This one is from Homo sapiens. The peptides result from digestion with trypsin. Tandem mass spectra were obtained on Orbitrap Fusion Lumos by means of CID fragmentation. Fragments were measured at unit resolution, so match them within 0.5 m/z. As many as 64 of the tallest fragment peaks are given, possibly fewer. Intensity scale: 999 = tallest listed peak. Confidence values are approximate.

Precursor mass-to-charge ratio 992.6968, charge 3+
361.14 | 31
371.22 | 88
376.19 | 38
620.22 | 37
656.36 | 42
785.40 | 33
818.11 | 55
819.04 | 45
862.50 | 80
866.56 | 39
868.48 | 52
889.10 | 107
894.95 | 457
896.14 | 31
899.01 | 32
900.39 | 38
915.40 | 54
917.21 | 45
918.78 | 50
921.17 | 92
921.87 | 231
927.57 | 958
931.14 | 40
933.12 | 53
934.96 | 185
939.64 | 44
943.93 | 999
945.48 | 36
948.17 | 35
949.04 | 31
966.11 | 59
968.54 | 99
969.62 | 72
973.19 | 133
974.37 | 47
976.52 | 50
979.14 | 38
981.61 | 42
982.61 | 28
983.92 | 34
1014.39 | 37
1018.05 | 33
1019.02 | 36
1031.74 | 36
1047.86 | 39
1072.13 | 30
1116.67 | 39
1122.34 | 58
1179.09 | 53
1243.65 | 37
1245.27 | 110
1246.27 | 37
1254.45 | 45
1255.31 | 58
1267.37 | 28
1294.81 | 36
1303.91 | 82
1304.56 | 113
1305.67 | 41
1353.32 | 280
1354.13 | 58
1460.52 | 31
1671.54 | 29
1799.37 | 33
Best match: (ac)-SDFVES(ph)EAEES(ph)EEEYNDEGEVVPR
How sure: likely, 70%
Runners-up: (ac)-SDFVES(ph)EAEESEEEY(ph)NDEGEVVPR [long shot, 15%]; (ac)-S(ph)DFVESEAEES(ph)EEEYNDEGEVVPR [long shot, 5%]
Same sequence; the site is what is uncertain.
Protein: Transcription elongation factor SPT6 (SUPT6H, Q7KZ85)
Protein positions: 2-25
Ion assignments for the first candidate: y3 at 371.22, y6 at 656.36, y7 at 785.40, y9 at 1014.39, y14++ at 866.56, y15++ at 931.14, y19++ at 1179.09, y20++ at 1243.65, b5 at 620.22, b10 at 1245.27, b14 at 1799.37, b22++ at 1353.32, y15-H2O++ at 921.87, b22-H3PO4++ or b21++ at 1303.91, b10 isotope at 1246.27